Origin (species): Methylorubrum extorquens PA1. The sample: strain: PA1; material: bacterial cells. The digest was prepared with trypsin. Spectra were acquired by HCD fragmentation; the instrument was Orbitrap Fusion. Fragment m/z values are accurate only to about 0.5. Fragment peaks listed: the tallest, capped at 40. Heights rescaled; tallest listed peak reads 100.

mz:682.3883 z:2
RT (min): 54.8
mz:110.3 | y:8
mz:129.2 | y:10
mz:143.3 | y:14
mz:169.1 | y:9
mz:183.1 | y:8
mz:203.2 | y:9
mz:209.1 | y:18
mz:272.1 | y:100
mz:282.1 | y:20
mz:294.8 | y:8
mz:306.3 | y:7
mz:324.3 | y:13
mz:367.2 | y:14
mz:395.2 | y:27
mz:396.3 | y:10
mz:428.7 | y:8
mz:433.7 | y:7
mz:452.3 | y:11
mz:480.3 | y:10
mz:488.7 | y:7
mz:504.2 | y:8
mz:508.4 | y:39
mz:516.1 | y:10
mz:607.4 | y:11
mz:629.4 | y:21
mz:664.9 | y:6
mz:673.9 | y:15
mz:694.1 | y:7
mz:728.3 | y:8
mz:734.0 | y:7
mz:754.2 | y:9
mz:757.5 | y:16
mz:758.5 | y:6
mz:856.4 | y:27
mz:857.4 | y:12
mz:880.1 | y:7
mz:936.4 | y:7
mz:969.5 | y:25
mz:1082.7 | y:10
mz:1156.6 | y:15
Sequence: APLLIVQGANDPR
Estimated confidence: secure, 99%
PTMs: none
Elemental formula: C60H102N18O18
Theoretical neutral mass: 1362.7619 Da
Mass error: +0.1 ppm
Bonds covered: 7 of 12
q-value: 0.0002
Observed mass: 1362.762 Da
Residues whose order the peaks leave open: A1-P2, G8-D11, P12-R13
Fragment matches: 169.1 b2; 272.1 y2; 282.1 b3; 306.3 y6-H2O++; 367.2 a4; 395.2 b4; 396.3 b4 isotope; 428.7 y8++; 480.3 a5; 508.4 b5; 607.4 b6; 629.4 y6; 757.5 y7; 758.5 y7 isotope; 856.4 y8; 857.4 y8 isotope; 969.5 y9; 1082.7 y10